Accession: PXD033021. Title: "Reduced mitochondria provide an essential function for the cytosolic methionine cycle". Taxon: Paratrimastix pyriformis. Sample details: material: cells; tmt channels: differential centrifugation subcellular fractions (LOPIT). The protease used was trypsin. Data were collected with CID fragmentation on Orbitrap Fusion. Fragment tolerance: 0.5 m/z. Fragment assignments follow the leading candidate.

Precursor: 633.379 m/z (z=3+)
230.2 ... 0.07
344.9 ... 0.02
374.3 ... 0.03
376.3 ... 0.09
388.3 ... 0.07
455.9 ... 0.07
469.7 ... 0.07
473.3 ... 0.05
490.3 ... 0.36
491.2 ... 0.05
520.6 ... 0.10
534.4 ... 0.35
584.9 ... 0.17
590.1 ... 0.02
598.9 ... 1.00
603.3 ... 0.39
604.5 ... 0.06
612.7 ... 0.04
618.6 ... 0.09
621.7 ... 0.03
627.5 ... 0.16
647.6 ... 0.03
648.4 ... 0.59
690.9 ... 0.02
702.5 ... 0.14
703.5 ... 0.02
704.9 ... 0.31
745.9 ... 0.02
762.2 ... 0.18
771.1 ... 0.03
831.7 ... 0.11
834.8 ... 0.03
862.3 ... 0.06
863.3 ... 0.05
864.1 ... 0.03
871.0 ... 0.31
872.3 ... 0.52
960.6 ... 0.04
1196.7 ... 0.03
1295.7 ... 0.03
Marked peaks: 376.3 y1; 490.3 y2; 603.3 y3; 702.5 y4; 831.7 y5; 960.6 y6; 344.9 b2²⁺; 388.3 b3²⁺; 469.7 b4²⁺; 534.4 b5²⁺; 1196.7 b6; 598.9 b6²⁺; 1295.7 b7; 648.4 b7²⁺; 704.9 b8²⁺; 762.2 b9²⁺; 473.3 y2-NH3; 627.5 parent-H2O³⁺; 491.2 y2 13C; 604.5 y3 13C; 703.5 y4 13C
Call: (+229.16)-K(+229.16)TSYEEVINK(+229.16) (prob. 99%)
Molecular formula: C77[13C]12H147N16[15N]3O25; Theoretical neutral mass: 1897.1129 Da; Matched intensity: 71%; Cleavages seen: 8 of 9; Source protein: proline--tRNA ligase (PAPYR_8004, A0ABQ8UBN1); Species: Paratrimastix pyriformis; Measured neutral mass: 1897.115 Da; Order taken from the database: K1-T2